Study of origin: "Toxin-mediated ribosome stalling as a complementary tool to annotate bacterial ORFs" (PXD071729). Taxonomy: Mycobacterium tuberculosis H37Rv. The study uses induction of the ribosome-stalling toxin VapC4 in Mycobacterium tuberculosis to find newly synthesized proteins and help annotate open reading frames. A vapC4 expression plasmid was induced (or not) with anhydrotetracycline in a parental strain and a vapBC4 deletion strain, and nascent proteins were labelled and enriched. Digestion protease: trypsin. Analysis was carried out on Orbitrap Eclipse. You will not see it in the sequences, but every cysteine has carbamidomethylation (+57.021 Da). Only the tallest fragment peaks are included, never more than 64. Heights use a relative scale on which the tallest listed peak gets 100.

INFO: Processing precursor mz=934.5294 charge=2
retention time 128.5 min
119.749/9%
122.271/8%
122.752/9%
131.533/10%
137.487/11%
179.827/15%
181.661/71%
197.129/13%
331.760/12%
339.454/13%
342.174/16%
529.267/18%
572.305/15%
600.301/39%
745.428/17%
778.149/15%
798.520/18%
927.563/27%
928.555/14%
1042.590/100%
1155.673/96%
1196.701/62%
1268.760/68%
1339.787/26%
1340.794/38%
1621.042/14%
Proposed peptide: AGITDAALIDEALAALLAR
Probability correct: 0.90
Other candidates: none in contention
Theoretical neutral mass: 1867.0415 Da; Precursor mass error: +1.5 ppm; Intensity explained: 59%; Bonds covered: 6 of 18; Taxon: Mycobacterium tuberculosis; Neutral mass: 1867.044 Da
Assignments: 1042.59 (y10), 1155.67 (y11), 1268.76 (y12), 600.30 (b7), 1340.79 (y13 isotope), 927.56 (y9), 1339.79 (y13), 529.27 (b6), 798.52 (y8), 572.31 (a7)